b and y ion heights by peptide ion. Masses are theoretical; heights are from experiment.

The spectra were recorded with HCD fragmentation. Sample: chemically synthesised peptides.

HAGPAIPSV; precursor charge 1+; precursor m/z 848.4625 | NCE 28
209.1033   9 <b2>
266.1248   4 <b3>
302.1711   21 <y3>
415.2551   1 <y4>
434.2146   13 <b5>
547.2987   100 <b6>
583.3450   4 <y6>
640.3665   7 <y7>
644.3515   2 <b7>
731.3835   2 <b8>

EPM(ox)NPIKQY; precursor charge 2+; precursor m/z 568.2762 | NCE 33
182.0812   100 <y1>
227.1026   4 <b2>
310.1397   35 <y2>
324.6894   5 <y5++>
438.2347   68 <y3>
488.1810   4 <b4>
503.7549   10 <y8++>
648.3715   70 <y5>
762.4145   17 <y6>
909.4499   14 <y7>
954.4713   9 <b8>

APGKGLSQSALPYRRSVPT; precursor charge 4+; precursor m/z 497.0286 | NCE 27
120.0655   4 <y1>
169.0972   6 <b2>
217.1183   4 <y2>
370.2085   2 <b8++>
488.2722   15 <y8++>
524.3191   4 <b6>
544.8142   11 <y9++>
557.3093   2 <b16+++>
580.3328   23 <y10++>
587.3320   6 <y16+++>
606.3391   72 <y17+++>
611.3511   2 <b7>
623.8488   77 <y11++>
638.6901   100 <y18+++>
687.8781   13 <y12++>
731.3940   13 <y13++>
787.9361   2 <y14++>
816.4468   19 <y15++>
909.0051   2 <y17++>